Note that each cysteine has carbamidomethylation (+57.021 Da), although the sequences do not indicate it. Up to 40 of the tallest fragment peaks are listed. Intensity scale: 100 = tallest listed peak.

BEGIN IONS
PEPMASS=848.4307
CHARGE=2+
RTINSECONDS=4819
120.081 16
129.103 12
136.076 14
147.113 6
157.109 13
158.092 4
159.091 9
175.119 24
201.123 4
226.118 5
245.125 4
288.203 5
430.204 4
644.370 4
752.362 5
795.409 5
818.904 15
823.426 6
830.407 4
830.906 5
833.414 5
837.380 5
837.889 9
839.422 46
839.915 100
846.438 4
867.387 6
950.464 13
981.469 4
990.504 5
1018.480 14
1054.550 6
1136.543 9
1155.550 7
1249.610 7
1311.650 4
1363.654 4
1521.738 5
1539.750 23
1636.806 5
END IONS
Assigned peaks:
136.076,immonium Y
157.109,y1-H2O
158.092,y1-NH3
159.091,immonium W
175.119,y1
245.125,y2-NH3
430.204,y4-NH3
752.362,b13-H2O^2
837.380,b7
839.422,precursor-H2O^2
839.915,precursor-NH3^2
950.464,b8
990.504,y8
1136.543,b9
1249.610,b10
1311.650,y11
1363.654,b11
1521.738,b13
1539.750,y13
Proposed sequence: RPMSAYMLWLNASR
Conf.: 0.99
Modifications: none
Calculated monoisotopic mass: 1694.8385 Da
Precursor mass error: +4.9 ppm
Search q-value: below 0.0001
Protein's organism: Homo sapiens
Precursor neutral mass: 1694.847 Da
Order not shown by the fragments: P2-M3, S4-Y6, A12-S13

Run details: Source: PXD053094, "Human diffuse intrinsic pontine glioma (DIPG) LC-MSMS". The sample material stems from Homo sapiens. Sample conditions: material: anti-Flag immunoprecipitate from whole-cell lysate; extract: Flag affinity pull-down, SDS-PAGE gel bands. Cleavage enzyme: trypsin. MS2 spectra: HCD, acquired on Q Exactive HF.